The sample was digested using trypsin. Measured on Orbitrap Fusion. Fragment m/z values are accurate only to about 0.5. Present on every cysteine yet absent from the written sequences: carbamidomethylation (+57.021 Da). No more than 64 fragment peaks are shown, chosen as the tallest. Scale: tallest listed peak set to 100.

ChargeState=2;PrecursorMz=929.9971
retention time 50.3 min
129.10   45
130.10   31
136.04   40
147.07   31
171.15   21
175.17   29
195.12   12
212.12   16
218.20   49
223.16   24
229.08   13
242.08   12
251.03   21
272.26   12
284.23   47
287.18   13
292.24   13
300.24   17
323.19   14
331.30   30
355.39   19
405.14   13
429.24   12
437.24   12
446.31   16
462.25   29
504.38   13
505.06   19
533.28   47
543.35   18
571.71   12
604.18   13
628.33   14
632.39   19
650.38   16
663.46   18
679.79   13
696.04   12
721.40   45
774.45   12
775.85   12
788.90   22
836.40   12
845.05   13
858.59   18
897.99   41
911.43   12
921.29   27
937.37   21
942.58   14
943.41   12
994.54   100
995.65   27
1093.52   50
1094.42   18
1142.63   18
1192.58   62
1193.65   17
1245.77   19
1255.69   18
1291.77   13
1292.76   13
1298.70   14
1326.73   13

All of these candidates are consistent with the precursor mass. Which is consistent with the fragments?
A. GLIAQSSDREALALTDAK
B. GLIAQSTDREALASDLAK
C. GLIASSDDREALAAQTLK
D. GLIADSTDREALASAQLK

B. Match counts for b and y ions: 7 for A, 18 for B, 7 for C and 7 for D.

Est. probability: 99%
Explained peaks:
129.10,y(1)-H2O
147.07,y(1)
171.15,b(2)
218.20,y(2)
284.23,b(3)
331.30,y(3)
355.39,b(4)
429.24,y(4)-NH3
446.31,y(4)
533.28,y(5)
628.33,b(12)(2+)
845.05,y(16)(2+)
921.29,precursor-H2O(2+)
942.58,b(9)
1142.63,b(11)
1255.69,b(12)
1298.70,a(13)
1326.73,b(13)